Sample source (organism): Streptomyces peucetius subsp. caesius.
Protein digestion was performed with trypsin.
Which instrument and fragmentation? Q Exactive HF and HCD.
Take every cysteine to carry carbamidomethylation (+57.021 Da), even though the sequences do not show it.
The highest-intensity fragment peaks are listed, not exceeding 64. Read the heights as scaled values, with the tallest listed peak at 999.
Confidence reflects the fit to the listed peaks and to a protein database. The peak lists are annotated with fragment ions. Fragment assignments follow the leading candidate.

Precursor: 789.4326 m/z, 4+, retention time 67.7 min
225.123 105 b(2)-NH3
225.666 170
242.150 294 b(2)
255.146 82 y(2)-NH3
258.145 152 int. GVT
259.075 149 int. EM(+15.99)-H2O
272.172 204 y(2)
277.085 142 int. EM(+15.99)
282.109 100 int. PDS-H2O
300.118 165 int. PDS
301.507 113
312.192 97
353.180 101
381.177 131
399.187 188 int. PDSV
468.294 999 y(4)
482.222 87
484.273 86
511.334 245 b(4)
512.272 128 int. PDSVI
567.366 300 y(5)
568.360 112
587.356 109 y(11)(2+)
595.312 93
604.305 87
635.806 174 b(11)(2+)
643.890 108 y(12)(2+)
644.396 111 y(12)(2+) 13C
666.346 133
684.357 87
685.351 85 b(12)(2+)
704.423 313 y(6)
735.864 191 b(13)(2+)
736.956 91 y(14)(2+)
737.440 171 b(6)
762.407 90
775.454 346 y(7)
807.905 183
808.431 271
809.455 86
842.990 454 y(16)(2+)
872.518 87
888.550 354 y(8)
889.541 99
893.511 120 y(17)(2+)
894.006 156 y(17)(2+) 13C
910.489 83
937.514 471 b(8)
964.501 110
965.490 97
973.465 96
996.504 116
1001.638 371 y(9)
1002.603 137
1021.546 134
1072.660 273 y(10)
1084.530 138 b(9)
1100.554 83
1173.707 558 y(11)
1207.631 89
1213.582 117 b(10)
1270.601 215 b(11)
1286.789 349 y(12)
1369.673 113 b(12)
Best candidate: LQLRPEAEM(+15.99)EGVTPDSVITAILAHVPVPR 99%
Molecular formula: C139H232N38O43S
Theoretical neutral mass: 3153.6856 Da
Mass error: +5.0 ppm
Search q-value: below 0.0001
Residues the ladder does not order: L1-Q2, L3-R4, P5-E6, A7-E8, P14-D15, S16-V17, P26-V27, P28-R29